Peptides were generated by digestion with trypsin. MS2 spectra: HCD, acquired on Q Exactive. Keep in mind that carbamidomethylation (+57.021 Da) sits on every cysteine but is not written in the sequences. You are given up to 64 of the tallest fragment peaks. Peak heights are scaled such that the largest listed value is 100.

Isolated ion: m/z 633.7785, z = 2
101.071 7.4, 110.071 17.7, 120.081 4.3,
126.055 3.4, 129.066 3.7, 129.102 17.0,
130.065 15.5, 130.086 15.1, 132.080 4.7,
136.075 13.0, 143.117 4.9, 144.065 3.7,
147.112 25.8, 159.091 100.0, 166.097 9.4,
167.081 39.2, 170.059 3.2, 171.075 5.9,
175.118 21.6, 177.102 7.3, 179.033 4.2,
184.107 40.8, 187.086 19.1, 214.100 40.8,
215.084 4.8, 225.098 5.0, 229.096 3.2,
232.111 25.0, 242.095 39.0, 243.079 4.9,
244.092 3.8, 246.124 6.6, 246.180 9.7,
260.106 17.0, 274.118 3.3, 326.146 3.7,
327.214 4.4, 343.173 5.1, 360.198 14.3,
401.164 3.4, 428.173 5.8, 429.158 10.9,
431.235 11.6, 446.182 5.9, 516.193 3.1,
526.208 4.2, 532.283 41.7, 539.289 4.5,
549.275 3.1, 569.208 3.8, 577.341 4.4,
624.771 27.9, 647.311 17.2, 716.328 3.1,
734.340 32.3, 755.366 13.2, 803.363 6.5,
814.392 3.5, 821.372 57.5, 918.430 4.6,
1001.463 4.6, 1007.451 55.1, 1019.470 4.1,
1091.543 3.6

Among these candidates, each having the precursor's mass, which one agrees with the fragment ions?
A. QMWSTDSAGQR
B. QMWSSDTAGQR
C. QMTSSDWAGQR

Choice B, QMWSSDTAGQR.

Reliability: 0.99
Fragment matches:
y1	175.118
y3	360.198
y4	431.235
y5	532.283
y6	647.311
y7	734.340
y8	821.372
y9	1007.451
b2	260.106
b3	446.182
y3-NH3	343.173
y7-H2O	716.328
y8-H2O	803.363
b2-H2O	242.095
b2-NH3	243.079
b3-H2O	428.173
b3-NH3	429.158
b4-NH3	516.193
a1	101.071
a2	232.111
precursor-H2O++	624.771
int. AG	129.066
int. WS-CO	246.124
int. WS	274.118
Imm-W	159.091
Probably mixed in: GLRPDTDYTVK/2 at m/z 632.83, with y1 147.112, y2 246.180, b3 327.214, b5 539.289, b7 755.366, b8 918.430, b9 1019.470